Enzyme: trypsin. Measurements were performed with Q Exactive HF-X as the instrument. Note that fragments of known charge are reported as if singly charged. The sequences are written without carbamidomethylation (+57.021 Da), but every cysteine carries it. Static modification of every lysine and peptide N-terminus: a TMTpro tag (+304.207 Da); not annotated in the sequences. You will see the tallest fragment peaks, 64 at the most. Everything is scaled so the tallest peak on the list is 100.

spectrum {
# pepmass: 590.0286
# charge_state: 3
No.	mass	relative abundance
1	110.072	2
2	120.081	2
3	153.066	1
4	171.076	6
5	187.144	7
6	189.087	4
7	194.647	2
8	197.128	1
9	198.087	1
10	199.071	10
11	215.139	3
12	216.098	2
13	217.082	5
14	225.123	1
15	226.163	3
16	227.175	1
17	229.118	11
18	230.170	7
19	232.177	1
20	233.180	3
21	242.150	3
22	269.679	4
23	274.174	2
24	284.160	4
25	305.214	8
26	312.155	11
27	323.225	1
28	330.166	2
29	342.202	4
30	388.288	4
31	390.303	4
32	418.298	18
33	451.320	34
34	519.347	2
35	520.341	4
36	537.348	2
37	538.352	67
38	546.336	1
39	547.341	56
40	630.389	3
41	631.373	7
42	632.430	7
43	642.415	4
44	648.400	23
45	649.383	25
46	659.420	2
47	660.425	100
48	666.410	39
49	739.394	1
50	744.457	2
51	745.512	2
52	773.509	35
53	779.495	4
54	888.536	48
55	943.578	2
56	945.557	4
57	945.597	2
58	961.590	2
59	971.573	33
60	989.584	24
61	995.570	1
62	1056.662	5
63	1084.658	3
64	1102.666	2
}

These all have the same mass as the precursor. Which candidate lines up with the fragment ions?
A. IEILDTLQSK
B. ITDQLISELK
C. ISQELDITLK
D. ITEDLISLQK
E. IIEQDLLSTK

A, namely IEILDTLQSK. Matches among the b and y ions: 14 for A, 4 for B, 3 for C, 7 for D and 4 for E.

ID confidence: 99%
Peak labels: 187.144 (internal-TL-CO), 189.087 (internal-DT-CO), 197.128 (internal-TL-H2O), 198.087 (internal-QS-H2O), 199.071 (internal-DT-H2O), 215.139 (internal-TL), 216.098 (internal-QS), 217.082 (internal-DT), 226.163 (y_1²⁺), 227.175 (internal-IL), 229.118 (internal-LD), 242.150 (internal-LQ), 269.679 (y_2²⁺), 305.214 (intact tag), 312.155 (internal-LDT-H2O), 330.166 (internal-LDT), 342.202 (internal-ILD), 390.303 (a_1), 418.298 (b_1), 451.320 (y_1), 519.347 (a_2), 520.341 (y_2-H2O), 538.352 (y_2), 547.341 (b_2), 632.430 (a_3), 642.415 (b_3-H2O), 648.400 (y_3-H2O), 649.383 (y_3-NH3), 660.425 (b_3), 666.410 (y_3), 745.512 (a_4), 773.509 (b_4), 779.495 (y_4), 888.536 (b_5), 961.590 (a_6), 971.573 (b_6-H2O), 989.584 (b_6), 995.570 (y_6), 1084.658 (b_7-H2O), 1102.666 (b_7)